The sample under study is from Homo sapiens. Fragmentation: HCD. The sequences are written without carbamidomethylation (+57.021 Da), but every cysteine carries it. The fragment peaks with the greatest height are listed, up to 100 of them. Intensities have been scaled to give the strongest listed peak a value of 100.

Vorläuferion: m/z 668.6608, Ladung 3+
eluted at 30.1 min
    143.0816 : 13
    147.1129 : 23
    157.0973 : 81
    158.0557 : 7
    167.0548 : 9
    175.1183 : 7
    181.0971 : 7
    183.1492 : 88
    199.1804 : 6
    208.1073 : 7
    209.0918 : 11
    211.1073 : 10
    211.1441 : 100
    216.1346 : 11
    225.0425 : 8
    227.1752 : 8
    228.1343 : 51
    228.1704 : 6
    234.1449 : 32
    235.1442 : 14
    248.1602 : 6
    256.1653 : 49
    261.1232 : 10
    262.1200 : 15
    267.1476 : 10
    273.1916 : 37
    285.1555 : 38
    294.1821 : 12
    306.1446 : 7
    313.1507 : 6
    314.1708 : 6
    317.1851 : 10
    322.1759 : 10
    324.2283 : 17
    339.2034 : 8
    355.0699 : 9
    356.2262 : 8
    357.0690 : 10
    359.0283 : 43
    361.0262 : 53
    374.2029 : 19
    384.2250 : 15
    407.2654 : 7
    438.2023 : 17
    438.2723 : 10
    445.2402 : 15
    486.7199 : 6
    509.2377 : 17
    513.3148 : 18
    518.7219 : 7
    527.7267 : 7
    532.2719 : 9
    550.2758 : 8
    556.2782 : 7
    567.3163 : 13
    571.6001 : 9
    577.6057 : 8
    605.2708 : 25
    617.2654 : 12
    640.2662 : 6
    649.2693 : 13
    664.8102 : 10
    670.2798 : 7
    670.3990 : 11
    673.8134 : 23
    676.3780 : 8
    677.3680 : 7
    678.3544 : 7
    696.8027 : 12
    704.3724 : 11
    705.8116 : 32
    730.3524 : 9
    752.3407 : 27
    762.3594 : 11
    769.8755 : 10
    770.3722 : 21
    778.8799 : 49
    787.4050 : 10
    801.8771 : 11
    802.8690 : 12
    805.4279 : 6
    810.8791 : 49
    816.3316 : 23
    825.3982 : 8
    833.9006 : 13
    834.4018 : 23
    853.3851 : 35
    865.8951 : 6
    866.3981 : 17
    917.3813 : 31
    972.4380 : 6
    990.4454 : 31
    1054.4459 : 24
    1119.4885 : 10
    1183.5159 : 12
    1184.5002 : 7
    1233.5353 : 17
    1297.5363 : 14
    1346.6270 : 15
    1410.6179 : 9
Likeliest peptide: VGVQPILNEHTFCAGM(+15.99)SK (prob. 99%)
Modified residues: oxidation on M16; Molecular formula: C86H138N24O27S2; Calculated mass: 2002.9605 Da; Precursor error: +0.1 ppm; Backbone bonds with an ion: 13 of 17; Precursor neutral mass: 2002.961 Da; Order not fixed by the main ion series: V1-G2, N8-E9, F12-C13, G15-M16
Marked peaks: y1+ = 147.11, b2+ = 157.10, y2-H2O+ = 216.13, a3+ = 228.17, y2+ = 234.14, b3+ = 256.17, int GVQ = 285.16, y3-CH4SO+ = 317.19, int PIL = 324.23, int QPI = 339.20, y4-CH4SO+ = 374.20, b4+ = 384.23, y4+ = 438.20, int VQPI = 438.27, y5-CH4SO+ = 445.24, y5+ = 509.24, y9-H2O++ = 518.72, y9++ = 527.73, int PILNE = 567.32, y6-CH4SO+ = 605.27, y11-CH4SO++ = 617.27, y11-H2O++ = 640.27, y11++ = 649.27, y12-CH4SO++ = 673.81, y12-H2O++ = 696.80, int PILNEH = 704.37, y12++ = 705.81, y13-CH4SO++ = 730.35, y7-CH4SO+ = 752.34, y13++ = 762.36, y14-CH4SO++ = 778.88, y14-H2O++ = 801.88, y14++ = 810.88, y7+ = 816.33, y8-CH4SO+ = 853.39, y15-NH3++ = 866.40, y8+ = 917.38, y9-CH4SO+ = 990.45, y9+ = 1054.45, y10-CH4SO+ = 1119.49, y11-CH4SO+ = 1233.54, y11+ = 1297.54, y12+ = 1410.62